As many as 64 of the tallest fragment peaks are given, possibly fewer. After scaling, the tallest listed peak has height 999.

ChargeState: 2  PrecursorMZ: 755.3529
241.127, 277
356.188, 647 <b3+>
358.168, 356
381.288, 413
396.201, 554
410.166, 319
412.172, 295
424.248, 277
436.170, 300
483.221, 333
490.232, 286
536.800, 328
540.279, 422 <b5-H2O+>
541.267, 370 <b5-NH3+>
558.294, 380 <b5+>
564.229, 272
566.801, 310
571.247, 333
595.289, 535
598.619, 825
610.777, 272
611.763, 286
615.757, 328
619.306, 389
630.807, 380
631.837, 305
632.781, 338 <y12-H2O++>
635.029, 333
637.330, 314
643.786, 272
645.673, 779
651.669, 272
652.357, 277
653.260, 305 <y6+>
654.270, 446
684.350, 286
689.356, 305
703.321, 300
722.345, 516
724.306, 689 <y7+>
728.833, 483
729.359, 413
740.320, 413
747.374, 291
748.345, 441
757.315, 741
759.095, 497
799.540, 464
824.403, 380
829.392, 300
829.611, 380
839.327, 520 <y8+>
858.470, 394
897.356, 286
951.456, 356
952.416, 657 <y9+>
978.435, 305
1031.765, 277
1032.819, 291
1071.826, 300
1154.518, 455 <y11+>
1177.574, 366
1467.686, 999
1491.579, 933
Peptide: NLQTTLDAGSC[Carbamidomethyl]SSR (fairly high)
Modifications: carbamidomethylation on C11 | Formula: C58H100N20O25S | Mass error: +1.5 ppm | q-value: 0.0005 | Protein's organism: Caulobacter vibrioides | Measured neutral mass: 1508.691 Da | Order not shown by the fragments: N1-Q3, G9-R14

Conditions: In terms of species, the sample is from Caulobacter vibrioides NA1000. Experimental condition: strain: NA1000; medium: PYE. The protease here was trypsin. Instrument = timsTOF Pro.